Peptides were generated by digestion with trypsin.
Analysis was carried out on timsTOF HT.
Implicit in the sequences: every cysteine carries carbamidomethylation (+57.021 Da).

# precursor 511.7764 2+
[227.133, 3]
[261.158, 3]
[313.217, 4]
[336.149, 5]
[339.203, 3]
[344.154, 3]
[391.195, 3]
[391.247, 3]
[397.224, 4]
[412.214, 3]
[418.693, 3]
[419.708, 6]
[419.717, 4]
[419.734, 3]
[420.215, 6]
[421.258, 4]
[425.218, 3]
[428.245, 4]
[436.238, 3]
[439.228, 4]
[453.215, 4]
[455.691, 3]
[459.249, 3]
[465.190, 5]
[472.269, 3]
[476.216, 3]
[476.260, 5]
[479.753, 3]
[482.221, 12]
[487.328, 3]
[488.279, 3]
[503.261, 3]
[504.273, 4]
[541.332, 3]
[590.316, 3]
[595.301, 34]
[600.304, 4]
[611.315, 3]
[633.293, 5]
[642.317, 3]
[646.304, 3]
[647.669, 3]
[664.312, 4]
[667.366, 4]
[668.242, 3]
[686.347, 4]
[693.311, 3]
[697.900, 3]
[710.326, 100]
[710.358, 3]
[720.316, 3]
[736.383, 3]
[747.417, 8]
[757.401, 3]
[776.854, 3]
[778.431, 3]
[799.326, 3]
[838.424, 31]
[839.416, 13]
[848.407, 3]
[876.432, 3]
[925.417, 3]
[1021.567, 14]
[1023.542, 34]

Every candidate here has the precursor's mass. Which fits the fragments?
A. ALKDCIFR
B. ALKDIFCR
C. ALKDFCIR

Option B. Compare the matched b and y ions: 7 for A, 9 for B and 7 for C.

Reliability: 0.98
Assignments: 261.158 (int(IF)); 313.217 (b3); 419.717 (y6^2); 428.245 (b4); 465.190 (y3-NH3); 476.260 (y7^2); 482.221 (y3); 503.261 (prec-NH3^2); 541.332 (b5); 595.301 (y4); 693.311 (y5-NH3); 710.326 (y5); 838.424 (y6)